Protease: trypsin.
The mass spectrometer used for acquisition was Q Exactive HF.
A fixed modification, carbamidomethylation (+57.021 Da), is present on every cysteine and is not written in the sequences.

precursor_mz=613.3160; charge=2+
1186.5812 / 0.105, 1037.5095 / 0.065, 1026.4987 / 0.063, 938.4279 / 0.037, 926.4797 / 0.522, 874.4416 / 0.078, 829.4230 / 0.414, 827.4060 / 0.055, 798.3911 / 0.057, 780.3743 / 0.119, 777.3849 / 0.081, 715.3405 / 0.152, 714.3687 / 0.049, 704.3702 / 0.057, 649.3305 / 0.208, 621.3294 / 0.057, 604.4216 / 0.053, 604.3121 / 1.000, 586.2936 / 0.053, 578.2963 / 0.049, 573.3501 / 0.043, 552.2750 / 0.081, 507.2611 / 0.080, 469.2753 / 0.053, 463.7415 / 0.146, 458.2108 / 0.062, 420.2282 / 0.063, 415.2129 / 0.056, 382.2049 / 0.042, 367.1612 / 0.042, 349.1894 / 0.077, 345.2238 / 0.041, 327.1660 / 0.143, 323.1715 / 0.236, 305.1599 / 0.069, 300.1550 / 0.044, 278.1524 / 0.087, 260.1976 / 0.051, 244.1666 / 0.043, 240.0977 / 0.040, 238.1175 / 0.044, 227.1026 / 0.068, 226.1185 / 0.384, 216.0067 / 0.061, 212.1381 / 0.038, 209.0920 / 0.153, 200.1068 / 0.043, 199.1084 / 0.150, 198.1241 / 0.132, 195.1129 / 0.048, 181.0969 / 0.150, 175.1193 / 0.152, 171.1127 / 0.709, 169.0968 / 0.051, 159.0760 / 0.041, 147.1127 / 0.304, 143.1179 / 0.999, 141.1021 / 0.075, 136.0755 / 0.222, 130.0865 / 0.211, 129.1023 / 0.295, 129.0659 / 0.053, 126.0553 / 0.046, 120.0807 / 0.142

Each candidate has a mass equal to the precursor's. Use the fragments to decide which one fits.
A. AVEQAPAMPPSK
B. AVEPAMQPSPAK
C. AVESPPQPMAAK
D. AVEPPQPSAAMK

The answer is AVEPPQPSAAMK, option D. Matches among the b and y ions: 6 for A, 7 for B, 7 for C and 12 for D.

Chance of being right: 99%
Identified fragments: 129.1023 (y_1-H2O); 130.0865 (y_1-NH3); 143.1179 (a_2); 147.1127 (y_1); 159.0760 (internal SA); 171.1127 (b_2); 195.1129 (internal PP); 198.1241 (internal PQ-CO); 199.1084 (internal EP-CO); 209.0920 (internal EP-H2O); 226.1185 (internal PQ); 227.1026 (internal EP); 278.1524 (y_2); 300.1550 (b_3); 323.1715 (internal PPQ); 327.1660 (internal PSAA); 349.1894 (y_3); 415.2129 (y_8++); 420.2282 (y_4); 463.7415 (y_9++); 507.2611 (y_5); 552.2750 (internal PQPSAA); 578.2963 (internal PPQPSA); 604.3121 (y_6); 715.3405 (y_7-NH3); 829.4230 (y_8); 926.4797 (y_9); 1037.5095 (y_10-H2O)